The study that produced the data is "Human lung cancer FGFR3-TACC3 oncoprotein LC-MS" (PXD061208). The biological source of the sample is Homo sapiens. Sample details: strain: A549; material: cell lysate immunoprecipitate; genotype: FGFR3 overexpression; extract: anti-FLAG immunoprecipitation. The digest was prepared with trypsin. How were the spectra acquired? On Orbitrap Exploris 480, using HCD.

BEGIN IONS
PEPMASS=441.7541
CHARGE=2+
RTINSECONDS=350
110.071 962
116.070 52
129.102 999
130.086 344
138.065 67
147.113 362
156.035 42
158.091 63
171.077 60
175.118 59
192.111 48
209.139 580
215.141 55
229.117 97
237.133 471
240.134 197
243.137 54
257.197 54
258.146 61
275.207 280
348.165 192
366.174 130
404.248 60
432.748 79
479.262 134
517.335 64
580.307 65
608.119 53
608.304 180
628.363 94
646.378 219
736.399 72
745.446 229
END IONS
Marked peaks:
ion	m/z
y1 +K	147.113
y2 +K	275.207
y3 +E	404.248
y4 +L	517.335
y5 +E	646.378
y6 +V	745.446
b2 +HV	237.133
b3 +E	366.174
b4 +L	479.262
b4(2+)	240.134
b5 +E	608.304
b6 +K	736.399
y1-H2O	129.102
y1-NH3	130.086
y2-H2O	257.197
y5-H2O	628.363
b3-H2O	348.165
a2	209.139
a5	580.307
precursor-H2O(2+)	432.748
internal VE	229.117
internal EK	258.146
Imm-H	110.071
First choice: HVELEKK
Conf.: 0.99
Theoretical neutral mass: 881.4971 Da
Mass error: -3.9 ppm
Protein match: Cytoplasmic 60S subunit biogenesis factor ZNF622 (ZNF622, Q969S3)
Residues: 91-97
Observed mass: 881.494 Da